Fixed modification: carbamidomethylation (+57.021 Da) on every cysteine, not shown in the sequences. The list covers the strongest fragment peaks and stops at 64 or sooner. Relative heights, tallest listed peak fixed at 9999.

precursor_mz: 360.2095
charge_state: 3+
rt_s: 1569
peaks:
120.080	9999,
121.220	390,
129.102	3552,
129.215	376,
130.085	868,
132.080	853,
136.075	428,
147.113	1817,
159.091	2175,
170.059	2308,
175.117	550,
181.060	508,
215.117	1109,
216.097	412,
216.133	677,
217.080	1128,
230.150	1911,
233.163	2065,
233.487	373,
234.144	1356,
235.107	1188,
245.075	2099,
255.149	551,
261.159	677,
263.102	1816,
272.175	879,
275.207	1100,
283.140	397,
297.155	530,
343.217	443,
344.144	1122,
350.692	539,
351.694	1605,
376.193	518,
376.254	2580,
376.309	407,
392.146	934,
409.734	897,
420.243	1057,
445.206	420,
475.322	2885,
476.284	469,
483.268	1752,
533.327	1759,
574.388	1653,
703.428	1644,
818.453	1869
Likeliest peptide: LFDEVVTKK, firm, 99%
Modifications: none | Formula: C50H83N11O15 | Error: -0.3 ppm | Matched intensity: 68% | Cleavages seen: 8 of 8 | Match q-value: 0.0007 | Order not fixed by the main ion series: none
Interpreted peaks: immonium F 120.08, y(1)-H2O 129.10, y(4) 475.32, y(3) 376.25, internal DE 245.08, a(2) 233.16, internal TK 230.15, y(7) 818.45, y(1) 147.11, internal FD 263.10, y(8)^2 483.27, y(5) 574.39, y(6) 703.43, internal FD-CO 235.11, internal DE-CO 217.08, internal DEV 344.14, y(2) 275.21, internal FDE 392.15, y(7)^2 409.73, y(1)-NH3 130.09, b(2) 261.16, y(6)-H2O^2 343.22

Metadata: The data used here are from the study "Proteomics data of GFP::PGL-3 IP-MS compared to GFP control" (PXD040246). Source organism: Caenorhabditis elegans. Recorded for this sample: material: embryos; treatment: heat stress (26 °C); extract: GFP-Trap immunoprecipitation. Cleaved with trypsin. Acquired on Orbitrap Exploris 480 with HCD.